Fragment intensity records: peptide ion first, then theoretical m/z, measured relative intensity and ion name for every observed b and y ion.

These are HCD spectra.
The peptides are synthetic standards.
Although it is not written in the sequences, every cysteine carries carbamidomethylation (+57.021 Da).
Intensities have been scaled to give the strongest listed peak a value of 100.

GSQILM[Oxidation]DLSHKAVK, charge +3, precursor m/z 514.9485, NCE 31
145.061	21	b2
147.113	18	y1
246.181	8	y2
273.119	23	b3
291.690	2	y5^2
317.218	9	y3
335.206	4	y6^2
386.203	8	b4
391.748	10	y7^2
445.313	7	y4
449.261	9	y8^2
499.287	2	b5
522.779	44	y9^2
579.321	100	y10^2
582.372	7	y5
635.863	69	y11^2
669.404	17	y6
699.892	14	y12^2
782.488	6	y7
897.515	14	y8
1044.551	6	y9
1157.635	2	y10

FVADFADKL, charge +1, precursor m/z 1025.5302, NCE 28
247.144	64	b2
260.197	47	y2
318.181	39	b3
375.224	47	y3
433.208	100	b4
446.261	59	y4
580.277	73	b5
593.329	100	y5
651.314	59	b6
708.356	55	y6
766.341	97	b7
779.393	90	y7
878.462	15	y8
894.436	58	b8

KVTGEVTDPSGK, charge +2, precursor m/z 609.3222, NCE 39
147.113	5	y1
204.134	20	y2
228.171	5	b2
291.166	18	y3
329.218	3	b3
388.219	100	y4
503.246	6	y5
515.282	3	b5
604.294	9	y6
614.351	2	b6
703.362	6	y7
715.398	1	b7
830.425	10	b8
832.405	2	y8
889.426	6	y9
990.474	16	y10
1089.542	4	y11

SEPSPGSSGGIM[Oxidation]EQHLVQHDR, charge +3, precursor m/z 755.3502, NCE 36
175.119	94	y1
217.082	47	b2
290.146	10	y2
314.135	9	b3
427.205	49	y3
452.741	12	y7^2
555.263	63	y4
654.332	89	y5
654.809	27	y10^2
739.862	12	y12^2
767.416	74	y6
768.373	47	y13^2
811.889	28	y14^2
855.394	42	b17^2
883.916	98	y16^2
904.475	63	y7
932.442	100	y17^2
1032.533	36	y8
1161.576	28	y9

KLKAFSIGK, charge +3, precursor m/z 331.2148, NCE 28
147.113	20	y1
159.113	2	y3^2
202.629	2	y4^2
204.134	100	y2
242.186	13	b2
276.163	5	y5^2
294.697	1	b5^2
317.218	30	y3
338.213	2	b6^2
370.281	3	b3
375.729	21	y7^2
404.250	57	y4
423.266	2	b8^2
441.318	2	b4
551.319	17	y5
588.387	1	b5
622.356	56	y6
675.419	6	b6
750.451	10	y7

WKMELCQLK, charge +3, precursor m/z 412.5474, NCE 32
147.113	45	y1
158.094	2	b2^2
260.197	35	y2
274.647	6	y4^2
288.136	3	b4^2
315.182	9	b2
331.189	2	y5^2
344.678	3	b5^2
388.255	22	y3
424.693	3	b6^2
446.222	9	b3
525.278	15	y8^2
548.286	100	y4
575.265	11	b4
661.370	33	y5
688.349	3	b5
790.413	37	y6
921.453	28	y7

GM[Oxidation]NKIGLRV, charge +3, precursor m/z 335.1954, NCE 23
205.064	7	b2
222.650	2	y4^2
224.105	3	b4^2
274.187	6	y2
279.192	2	y5^2
319.107	5	b3
343.240	5	y6^2
387.271	10	y3
400.261	24	y7^2
444.293	100	y4
447.202	9	b4
473.779	5	y8^2
557.377	19	y5

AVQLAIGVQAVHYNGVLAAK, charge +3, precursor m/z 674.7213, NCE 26
171.113	27	b2
218.150	5	y2
299.171	51	b3
402.271	5	y4
412.255	19	b4
483.293	23	b5
486.767	3	y9^2
536.301	4	y10^2
571.819	5	y11^2
596.377	9	b6
635.849	13	y12^2
672.404	4	y7
685.383	20	y13^2
713.894	100	y14^2
770.436	91	y15^2
805.954	91	y16^2
835.467	8	y8
862.496	61	y17^2
926.526	34	y18^2
972.526	18	y9
1071.595	6	y10
1142.632	6	y11
1270.690	6	y12
1539.864	3	y15

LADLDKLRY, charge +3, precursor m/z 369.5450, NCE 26
185.128	3	b2
290.184	3	y4^2
300.155	2	b3
338.182	3	y2
347.698	3	y5^2
404.240	20	y6^2
451.266	9	y3
461.753	35	y7^2
497.272	100	y8^2
579.361	9	y4
694.388	18	y5
807.472	5	y6
922.499	1	y7

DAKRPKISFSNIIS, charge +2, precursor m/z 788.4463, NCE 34
106.050	2	y1
187.071	2	b2
219.134	6	y2
315.166	7	b3
448.769	4	b8^2
471.267	18	b4
522.303	10	b9^2
565.819	13	b10^2
622.841	100	b11^2
679.383	87	b12^2
696.415	7	b6
735.925	19	b13^2
809.499	15	b7
880.477	2	y8
896.531	5	b8
1043.600	10	b9
1130.632	3	b10
1244.675	10	b11
1357.759	2	b12

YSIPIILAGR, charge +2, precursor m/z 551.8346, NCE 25
251.103	13	b2
303.178	2	y3
364.187	2	b3
370.245	59	y7^2
416.262	5	y4
426.787	14	y8^2
529.346	9	y5
642.430	4	y6
739.482	100	y7
852.567	4	y8
939.599	3	y9